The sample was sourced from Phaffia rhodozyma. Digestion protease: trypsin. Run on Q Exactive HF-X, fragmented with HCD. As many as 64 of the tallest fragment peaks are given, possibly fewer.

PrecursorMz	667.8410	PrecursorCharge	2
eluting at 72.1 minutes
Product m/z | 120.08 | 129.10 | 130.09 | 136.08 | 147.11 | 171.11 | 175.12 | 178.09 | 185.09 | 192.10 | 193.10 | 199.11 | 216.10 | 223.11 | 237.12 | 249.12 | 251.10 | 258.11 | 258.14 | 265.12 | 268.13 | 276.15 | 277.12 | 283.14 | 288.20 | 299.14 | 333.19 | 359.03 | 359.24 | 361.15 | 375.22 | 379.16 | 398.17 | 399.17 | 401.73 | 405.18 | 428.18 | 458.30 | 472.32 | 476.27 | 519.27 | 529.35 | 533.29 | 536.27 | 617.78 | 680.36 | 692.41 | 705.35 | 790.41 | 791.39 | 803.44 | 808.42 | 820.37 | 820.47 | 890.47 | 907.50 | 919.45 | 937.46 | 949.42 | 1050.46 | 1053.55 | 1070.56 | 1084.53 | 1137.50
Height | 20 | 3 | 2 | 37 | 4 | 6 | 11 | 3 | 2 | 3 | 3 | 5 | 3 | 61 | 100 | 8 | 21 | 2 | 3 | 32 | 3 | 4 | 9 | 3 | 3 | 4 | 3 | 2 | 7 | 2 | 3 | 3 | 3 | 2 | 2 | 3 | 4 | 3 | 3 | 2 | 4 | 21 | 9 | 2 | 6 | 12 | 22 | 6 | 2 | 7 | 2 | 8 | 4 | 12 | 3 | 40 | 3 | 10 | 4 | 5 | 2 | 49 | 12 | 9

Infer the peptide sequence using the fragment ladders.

The 2+ precursor at m/z 667.8410 corresponds to a neutral mass of 1333.667 Da.

y-ion series, C-terminus onward, starting at 19.018 (water plus a proton):
y1 175.12: +156.10 = R
y2 288.20: +113.08 = L/I
y3 359.24: +71.04 = A
y4 472.32: +113.08 = L/I
y5 529.35: +57.03 = G
y6 692.41: +163.06 = Y
y7 820.47: +128.06 = Q
y8 907.50: +87.03 = S
y9 1070.56: +163.06 = Y
What remains between the final y ion and the whole peptide (MH+)? 264.11 = a mass that would fit T + Y

With a proton (1.007) as the starting point, the b ladder from the N-terminus reads:
b2 265.12: +264.11 = a mass that would fit T + Y
b3 428.18: +163.06 = Y

Sequence with mass gaps: [264.11 Da]YSQYGLALR. Any L could be I.

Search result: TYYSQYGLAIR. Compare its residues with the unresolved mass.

The gap of 264.11 is TY, calculated 264.111.
Its calculated mass is 1333.667 Da, and the precursor gives 1333.667.

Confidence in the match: very strong
Annotated peaks: 136.08: Y immonium, 171.11: int(GL), 175.12: y1, 216.10: int(SQ), 237.12: a2, 265.12: b2, 288.20: y2, 359.24: y3, 361.15: int(YSQ-H2O), 379.16: int(YSQ), 428.18: b3, 472.32: y4, 529.35: y5, 692.41: y6, 803.44: y7-NH3, 820.47: y7, 890.47: y8-NH3, 907.50: y8, 1053.55: y9-NH3, 1070.56: y9
Looks chimeric with: SYFEQFGTVEK, 2+, precursor 667.82. Ions: 147.11: y1, 251.10: b2, 276.15: y2, 375.22: y3, 398.17: b3, 476.27: y4, 533.29: y5, 680.36: y6, 808.42: y7, 937.46: y8, 1084.53: y9